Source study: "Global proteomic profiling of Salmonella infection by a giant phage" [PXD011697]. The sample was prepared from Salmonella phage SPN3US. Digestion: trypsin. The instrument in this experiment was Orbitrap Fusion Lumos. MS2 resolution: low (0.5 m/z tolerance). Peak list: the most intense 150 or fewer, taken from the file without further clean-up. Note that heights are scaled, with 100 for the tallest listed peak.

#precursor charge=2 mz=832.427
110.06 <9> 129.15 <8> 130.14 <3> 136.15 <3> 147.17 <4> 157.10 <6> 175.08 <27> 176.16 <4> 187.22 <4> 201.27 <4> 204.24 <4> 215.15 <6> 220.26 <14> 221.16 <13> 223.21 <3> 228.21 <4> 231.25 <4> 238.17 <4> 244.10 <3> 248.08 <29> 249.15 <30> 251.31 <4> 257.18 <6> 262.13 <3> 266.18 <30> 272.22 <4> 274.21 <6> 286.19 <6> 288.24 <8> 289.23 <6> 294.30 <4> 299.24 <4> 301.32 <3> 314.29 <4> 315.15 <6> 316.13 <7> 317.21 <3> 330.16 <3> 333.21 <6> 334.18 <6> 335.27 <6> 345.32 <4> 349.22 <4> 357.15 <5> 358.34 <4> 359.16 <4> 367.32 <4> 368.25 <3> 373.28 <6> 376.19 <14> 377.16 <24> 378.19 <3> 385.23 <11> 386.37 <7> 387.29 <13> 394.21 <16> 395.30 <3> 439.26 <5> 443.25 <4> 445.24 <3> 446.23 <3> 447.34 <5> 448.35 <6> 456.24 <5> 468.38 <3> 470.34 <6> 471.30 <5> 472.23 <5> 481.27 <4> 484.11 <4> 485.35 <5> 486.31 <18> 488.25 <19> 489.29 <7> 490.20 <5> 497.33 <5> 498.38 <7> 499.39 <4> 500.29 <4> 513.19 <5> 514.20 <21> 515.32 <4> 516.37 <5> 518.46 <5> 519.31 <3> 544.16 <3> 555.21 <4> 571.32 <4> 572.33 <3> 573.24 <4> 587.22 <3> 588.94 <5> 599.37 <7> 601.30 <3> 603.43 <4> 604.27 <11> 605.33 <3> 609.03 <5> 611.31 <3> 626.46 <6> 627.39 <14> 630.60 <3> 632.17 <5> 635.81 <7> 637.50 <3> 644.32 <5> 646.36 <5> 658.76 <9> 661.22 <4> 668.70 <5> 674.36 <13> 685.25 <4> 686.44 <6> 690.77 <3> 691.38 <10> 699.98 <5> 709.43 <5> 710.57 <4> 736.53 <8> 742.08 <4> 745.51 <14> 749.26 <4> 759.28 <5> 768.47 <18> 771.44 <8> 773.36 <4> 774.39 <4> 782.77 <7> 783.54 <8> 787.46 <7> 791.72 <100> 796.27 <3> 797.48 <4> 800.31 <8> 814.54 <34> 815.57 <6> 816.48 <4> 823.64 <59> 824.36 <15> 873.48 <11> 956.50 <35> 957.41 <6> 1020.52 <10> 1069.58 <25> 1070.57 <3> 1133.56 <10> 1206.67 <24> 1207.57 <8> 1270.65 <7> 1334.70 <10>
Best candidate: QHQHLM(ox)QAWTIVR
Posterior probability: 99%
Modifications: oxidation on M6 | Intensity explained: 43% | Bonds covered: 12 of 12 | Observed mass: 1662.839 Da | Residues whose order the peaks leave open: none
Peak labels: 791.72 = b6; 823.64 = p-18(2+); 249.15 = b2-17; 266.18 = b2; 248.08 = b2-18; 175.08 = y1; 377.16 = b3-17; 514.20 = b4-17; 488.25 = y4; 768.47 = y12(2+); 394.21 = b3; 627.39 = b5-17; 376.19 = b3-18; 745.51 = y6; 674.36 = y5; 387.29 = y3; 873.48 = y7; 1020.52 = y8; 1133.56 = y9; 110.06 = imm(H); 1270.65 = y10; 489.29 = y4 13C; 470.34 = y4-18; 274.21 = y2; 513.19 = b4-18; 644.32 = b5; 774.39 = b6-17; 238.17 = a2; 773.36 = b6-18; 515.32 = b4-17 13C; 378.19 = b3-17 13C; 395.30 = b3 13C